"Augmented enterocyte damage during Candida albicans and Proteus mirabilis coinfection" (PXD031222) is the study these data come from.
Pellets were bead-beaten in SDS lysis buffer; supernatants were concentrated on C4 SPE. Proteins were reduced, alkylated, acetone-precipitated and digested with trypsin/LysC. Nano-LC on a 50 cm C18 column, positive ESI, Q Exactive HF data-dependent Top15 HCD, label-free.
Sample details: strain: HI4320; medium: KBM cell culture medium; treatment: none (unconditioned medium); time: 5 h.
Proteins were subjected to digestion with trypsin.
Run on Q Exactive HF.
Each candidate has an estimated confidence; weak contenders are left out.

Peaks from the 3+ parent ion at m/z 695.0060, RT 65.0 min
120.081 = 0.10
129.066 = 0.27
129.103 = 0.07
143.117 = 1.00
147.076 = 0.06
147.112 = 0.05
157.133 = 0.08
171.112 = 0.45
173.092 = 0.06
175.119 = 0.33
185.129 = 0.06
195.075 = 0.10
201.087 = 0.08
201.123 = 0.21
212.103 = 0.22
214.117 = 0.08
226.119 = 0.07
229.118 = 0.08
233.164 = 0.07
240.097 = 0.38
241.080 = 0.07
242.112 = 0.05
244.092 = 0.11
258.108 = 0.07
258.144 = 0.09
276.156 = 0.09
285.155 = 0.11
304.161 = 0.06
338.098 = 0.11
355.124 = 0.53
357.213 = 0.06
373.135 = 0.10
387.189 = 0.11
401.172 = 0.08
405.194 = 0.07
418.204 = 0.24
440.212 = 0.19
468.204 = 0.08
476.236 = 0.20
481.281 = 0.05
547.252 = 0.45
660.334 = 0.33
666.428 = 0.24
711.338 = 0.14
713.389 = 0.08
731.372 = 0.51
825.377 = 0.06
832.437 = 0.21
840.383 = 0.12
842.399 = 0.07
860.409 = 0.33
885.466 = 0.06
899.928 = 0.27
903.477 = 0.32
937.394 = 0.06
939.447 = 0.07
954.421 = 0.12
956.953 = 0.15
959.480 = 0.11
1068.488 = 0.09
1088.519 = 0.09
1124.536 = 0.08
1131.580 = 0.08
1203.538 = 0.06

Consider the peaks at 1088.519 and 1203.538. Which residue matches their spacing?
Gap 115.019: aspartate (D), residue mass 115.027.

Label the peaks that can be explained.
a2 at 143.117, internal AI-CO at 157.133, b2 at 171.112, internal EA-CO at 173.092, y1 at 175.119, internal AI at 185.129, internal EA at 201.087, internal EV-CO at 201.123, internal NP at 212.103, internal VN at 214.117, internal EV at 229.118, internal EN at 244.092, b3 at 285.155, y2 at 304.161, y3-NH3 at 401.172, y3 at 418.204, y4 at 547.252, y5 at 660.334, internal PNIRDD at 711.338, y6 at 731.372, y7-H2O at 842.399, y7 at 860.409, y15++ at 899.928, y16++ at 956.953, y8 at 959.480, y9 at 1088.519, b10 at 1124.536, y10 at 1203.538

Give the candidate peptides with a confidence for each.
1. AVNPNIRDDEVEAIENER, secure, 99%
Likely also present: EQDIATALAAEEK (2+, m/z 694.85): y1 at 147.112, b2 at 258.108, y2 at 276.156, b3 at 373.135, y4 at 476.236, y8 at 832.437, y9 at 903.477, y11 at 1131.580